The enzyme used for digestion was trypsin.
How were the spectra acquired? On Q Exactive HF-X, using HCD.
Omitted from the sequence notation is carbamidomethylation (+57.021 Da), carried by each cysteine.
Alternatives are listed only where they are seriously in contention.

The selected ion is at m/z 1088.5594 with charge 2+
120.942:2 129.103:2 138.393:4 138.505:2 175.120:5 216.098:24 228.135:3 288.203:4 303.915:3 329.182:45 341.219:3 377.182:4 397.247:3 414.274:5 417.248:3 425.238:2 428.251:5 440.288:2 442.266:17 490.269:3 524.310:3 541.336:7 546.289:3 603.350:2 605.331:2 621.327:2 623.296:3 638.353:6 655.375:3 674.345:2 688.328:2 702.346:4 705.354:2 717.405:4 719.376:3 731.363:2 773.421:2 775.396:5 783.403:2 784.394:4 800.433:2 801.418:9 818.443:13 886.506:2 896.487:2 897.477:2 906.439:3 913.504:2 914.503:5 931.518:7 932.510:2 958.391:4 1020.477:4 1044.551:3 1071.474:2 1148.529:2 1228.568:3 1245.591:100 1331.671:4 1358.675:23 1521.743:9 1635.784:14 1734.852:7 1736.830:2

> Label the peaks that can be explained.
y_1 at 175.120, y_2 at 288.203, y_3 at 417.248, y_4 at 546.289, y_5 at 674.345, y_6 at 775.396, y_7 at 906.439, y_8 at 1020.477, y_9 at 1148.529, y_10 at 1245.591, y_10^2 at 623.296, y_11 at 1358.675, y_12 at 1521.743, y_13 at 1635.784, y_14 at 1734.852, b_2 at 216.098, b_3 at 329.182, b_4 at 442.266, b_5 at 541.336, b_6 at 655.375, b_7 at 818.443, b_8 at 931.518, y_10-NH3 at 1228.568, b_4-NH3 at 425.238, b_5-NH3 at 524.310, b_6-NH3 at 638.353, b_7-H2O at 800.433, b_7-NH3 at 801.418, b_8-NH3 at 914.503, a_4 at 414.274, internal NL at 228.135, internal NLI at 341.219, internal VNY at 377.182, internal NLIV at 440.288, internal IVNY at 490.269

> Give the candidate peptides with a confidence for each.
{"TNLIVNYLPQNMTQEELR": "secure"}

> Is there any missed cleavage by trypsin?
The peptide contains none.

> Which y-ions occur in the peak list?
y1, y2, y3, y4, y5, y6, y7, y8, y9, y10, y11, y12, y13 and y14.